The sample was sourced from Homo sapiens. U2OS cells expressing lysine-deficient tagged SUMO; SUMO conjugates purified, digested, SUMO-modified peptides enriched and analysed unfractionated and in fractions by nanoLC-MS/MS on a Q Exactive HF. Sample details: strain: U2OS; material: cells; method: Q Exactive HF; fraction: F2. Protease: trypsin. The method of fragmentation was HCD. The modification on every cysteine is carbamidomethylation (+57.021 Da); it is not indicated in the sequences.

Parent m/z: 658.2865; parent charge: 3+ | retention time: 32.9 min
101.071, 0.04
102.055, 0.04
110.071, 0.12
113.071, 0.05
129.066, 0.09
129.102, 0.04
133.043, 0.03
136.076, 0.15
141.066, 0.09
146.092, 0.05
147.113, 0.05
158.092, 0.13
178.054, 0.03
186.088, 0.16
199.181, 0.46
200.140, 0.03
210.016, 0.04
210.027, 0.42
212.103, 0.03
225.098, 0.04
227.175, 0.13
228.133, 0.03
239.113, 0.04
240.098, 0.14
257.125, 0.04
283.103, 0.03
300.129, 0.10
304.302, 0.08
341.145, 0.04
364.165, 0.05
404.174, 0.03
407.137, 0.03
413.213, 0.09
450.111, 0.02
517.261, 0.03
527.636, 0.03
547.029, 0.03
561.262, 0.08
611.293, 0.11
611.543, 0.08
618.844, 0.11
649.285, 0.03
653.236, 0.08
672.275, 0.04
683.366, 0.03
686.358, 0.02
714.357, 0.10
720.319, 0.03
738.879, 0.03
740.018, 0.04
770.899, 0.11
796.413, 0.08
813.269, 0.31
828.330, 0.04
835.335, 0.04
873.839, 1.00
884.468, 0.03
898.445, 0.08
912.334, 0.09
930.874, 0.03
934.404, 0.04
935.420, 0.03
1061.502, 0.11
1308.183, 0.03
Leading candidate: LLPREECYVCCECGK
Confidence: 99%
Formula: C80H129N23O27S4
Calculated mass: 1971.8311 Da
Precursor error: +3.3 ppm
Matched intensity: 47%
Backbone bonds with an ion: 7 of 14
Precursor neutral mass: 1971.838 Da
Order not shown by the fragments: P3-C7, C11-E12, C13-G14
Peak identities:
imm. E 102.055
y1-H2O 129.102
imm. C(cam) 133.043
imm. Y 136.076
y1 147.113
a2 199.181
b2 227.175
y3 364.165
y6^2 407.137
internal CCE 450.111
y5 653.236
internal PREEC 672.275
y6 813.269
internal PREECY 835.335
y13^2 873.839
b7 898.445
y7 912.334
b8 1061.502